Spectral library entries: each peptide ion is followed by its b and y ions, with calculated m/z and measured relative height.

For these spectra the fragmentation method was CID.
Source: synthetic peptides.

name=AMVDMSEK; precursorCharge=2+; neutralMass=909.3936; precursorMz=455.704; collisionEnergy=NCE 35
(147.113 1) <y1>
(203.085 28) <b2>
(276.155 1) <y2>
(302.153 6) <b3>
(305.131 1) <y5^2+>
(354.665 4) <y6^2+>
(363.187 2) <y3>
(417.180 2) <b4>
(420.186 5) <y7^2+>
(494.228 3) <y4>
(548.221 2) <b5>
(609.255 24) <y5>
(635.253 1) <b6>
(708.323 100) <y6>
(764.295 1) <b7>
(839.364 1) <y7>
$$$$

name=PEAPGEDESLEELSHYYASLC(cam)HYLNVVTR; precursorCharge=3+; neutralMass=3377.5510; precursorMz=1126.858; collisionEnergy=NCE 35
(375.235 9) <y3>
(395.193 2) <b4>
(432.751 2) <y7^2+>
(452.214 6) <b5>
(474.303 6) <y4>
(501.280 7) <y8^2+>
(581.257 25) <b6>
(581.295 25) <y9^2+>
(588.346 21) <y5>
(637.837 3) <y10^2+>
(681.353 15) <y11^2+>
(696.284 23) <b7>
(701.430 38) <y6>
(716.872 8) <y12^2+>
(798.404 28) <y13^2+>
(810.855 8) <b15^2+>
(825.326 15) <b8>
(864.494 59) <y7>
(879.935 54) <y14^2+>
(892.386 16) <b16^2+>
(912.358 12) <b9>
(948.465 30) <y15^2+>
(973.918 9) <b17^2+>
(991.981 100) <y16^2+>
(1001.553 71) <y8>
(1009.437 17) <b18^2+>
(1025.442 22) <b10>
(1048.523 75) <y17^2+>
(1052.953 37) <b19^2+>
(1109.495 31) <b20^2+>
(1113.044 62) <y18^2+>
(1154.485 14) <b11>
(1161.583 83) <y9>
(1189.510 9) <b21^2+>
(1234.107 29) <y20^2+>
(1258.040 18) <b22^2+>
(1274.667 29) <y10>
(1283.527 18) <b12>
(1361.699 61) <y11>
(1396.113 22) <b24^2+>
(1396.611 32) <b13>
(1432.737 33) <y12>
(1453.135 17) <b25^2+>
(1464.179 38) <y24^2+>
(1483.643 19) <b14>
(1595.800 40) <y13>
(1620.702 11) <b15>
(1758.863 20) <y14>
(1783.766 8) <b16>
(1895.922 7) <y15>
(1946.829 4) <b17>
(1982.954 4) <y16>
$$$$

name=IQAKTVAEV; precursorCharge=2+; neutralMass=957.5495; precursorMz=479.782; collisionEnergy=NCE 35
(221.145 1) <b4^2+>
(242.150 37) <b2>
(247.129 3) <y2>
(313.187 8) <b3>
(318.166 5) <y3>
(321.203 1) <b6^2+>
(356.721 3) <b7^2+>
(359.211 1) <y7^2+>
(417.234 1) <y4>
(421.243 79) <b8^2+>
(423.240 8) <y8^2+>
(441.282 2) <b4>
(518.282 2) <y5>
(542.330 1) <b5>
(641.398 15) <b6>
(646.377 11) <y6>
(712.435 24) <b7>
(717.414 100) <y7>
(841.478 32) <b8>
(845.473 5) <y8>
$$$$

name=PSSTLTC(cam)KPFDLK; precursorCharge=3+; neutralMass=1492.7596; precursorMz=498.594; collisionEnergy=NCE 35
(147.113 4) <y1>
(185.092 6) <b2>
(188.116 1) <y3^2+>
(260.197 100) <y2>
(272.124 4) <b3>
(310.176 2) <y5^2+>
(373.172 4) <b4>
(374.224 2) <y6^2+>
(375.224 1) <y3>
(438.218 2) <b8^2+>
(454.239 5) <y7^2+>
(486.256 32) <b5>
(486.745 32) <b9^2+>
(504.763 2) <y8^2+>
(522.292 1) <y4>
(560.279 2) <b10^2+>
(561.305 2) <y9^2+>
(587.304 7) <b6>
(611.829 4) <y10^2+>
(619.345 32) <y5>
(655.345 32) <y11^2+>
(674.334 5) <b12^2+>
(698.861 71) <y12^2+>
(747.334 9) <b7>
(747.440 9) <y6>
(875.429 6) <b8>
(907.471 2) <y7>
(972.482 1) <b9>
(1008.518 1) <y8>
(1119.550 1) <b10>
(1121.602 1) <y9>
(1234.577 1) <b11>
$$$$

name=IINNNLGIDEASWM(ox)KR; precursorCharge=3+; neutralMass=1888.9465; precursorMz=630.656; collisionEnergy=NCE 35
(227.175 4) <b2>
(303.214 1) <y2>
(341.218 1) <b3>
(362.184 1) <y5^2+>
(397.703 1) <y6^2+>
(450.249 1) <y3>
(455.261 1) <b4>
(462.224 1) <y7^2+>
(519.737 1) <y8^2+>
(569.304 1) <b5>
(576.279 1) <y9^2+>
(604.790 6) <y10^2+>
(636.329 1) <y4>
(661.332 2) <y11^2+>
(682.388 1) <b6>
(718.354 3) <y12^2+>
(723.361 1) <y5>
(775.375 7) <y13^2+>
(794.398 1) <y6>
(832.396 100) <y14^2+>
(852.494 1) <b8>
(858.425 1) <b15^2+>
(888.939 6) <y15^2+>
(923.440 1) <y7>
(967.521 1) <b9>
(1038.467 1) <y8>
(1096.563 1) <b10>
(1167.600 1) <b11>
(1208.573 1) <y10>
(1321.657 1) <y11>
$$$$

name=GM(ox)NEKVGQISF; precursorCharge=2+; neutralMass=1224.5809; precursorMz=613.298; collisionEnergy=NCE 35
(166.086 1) <y1>
(205.064 4) <b2>
(253.118 60) <y2>
(319.107 3) <b3>
(338.160 1) <b6^2+>
(366.202 19) <y3>
(430.700 11) <b8^2+>
(448.150 24) <b4>
(454.248 1) <y8^2+>
(487.242 31) <b9^2+>
(494.261 5) <y4>
(511.269 2) <y9^2+>
(530.758 93) <b10^2+>
(551.282 16) <y5>
(576.245 15) <b5>
(584.787 1) <y10^2+>
(650.351 20) <y6>
(675.313 32) <b6>
(732.334 8) <b7>
(778.446 24) <y7>
(860.393 50) <b8>
(907.488 6) <y8>
(973.477 100) <b9>
(1021.531 21) <y9>
(1060.509 5) <b10>
$$$$

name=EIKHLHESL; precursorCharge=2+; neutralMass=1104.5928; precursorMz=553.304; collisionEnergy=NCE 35
(219.134 10) <y2>
(243.121 6) <y4^2+>
(243.134 6) <b2>
(348.177 11) <y3>
(368.193 5) <y6^2+>
(371.229 8) <b3>
(379.719 6) <b6^2+>
(432.240 38) <y7^2+>
(444.240 44) <b7^2+>
(485.235 54) <y4>
(487.756 100) <b8^2+>
(488.782 67) <y8^2+>
(508.288 4) <b4>
(598.320 22) <y5>
(621.372 30) <b5>
(735.378 61) <y6>
(758.431 30) <b6>
(863.473 18) <y7>
(887.473 7) <b7>
(974.505 1) <b8>
(976.557 4) <y8>
$$$$

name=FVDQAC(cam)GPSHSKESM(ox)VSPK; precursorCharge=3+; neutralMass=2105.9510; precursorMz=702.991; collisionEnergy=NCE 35
(244.166 2) <y2>
(247.144 2) <b2>
(331.198 2) <y3>
(332.670 1) <y6^2+>
(362.171 2) <b3>
(397.192 2) <y7^2+>
(430.266 2) <y4>
(461.239 2) <y8^2+>
(490.230 3) <b4>
(504.755 4) <y9^2+>
(550.235 1) <b10^2+>
(561.267 3) <b5>
(573.285 3) <y10^2+>
(577.301 3) <y5>
(593.751 4) <b11^2+>
(657.798 5) <b12^2+>
(664.333 6) <y6>
(665.327 6) <y12^2+>
(693.838 100) <y13^2+>
(721.297 2) <b6>
(722.320 1) <b13^2+>
(765.836 4) <b14^2+>
(773.853 14) <y14^2+>
(778.319 1) <b7>
(793.376 4) <y7>
(809.372 10) <y15^2+>
(839.353 1) <b15^2+>
(873.401 7) <y16^2+>
(875.372 3) <b8>
(930.914 46) <y17^2+>
(980.449 2) <y18^2+>
(980.930 2) <b18^2+>
(1008.503 1) <y9>
(1099.463 2) <b10>
(1145.562 2) <y10>
(1186.495 1) <b11>
(1232.594 1) <y11>
(1386.668 1) <y13>
(1443.632 1) <b13>
(1530.664 1) <b14>
(1617.736 1) <y15>
$$$$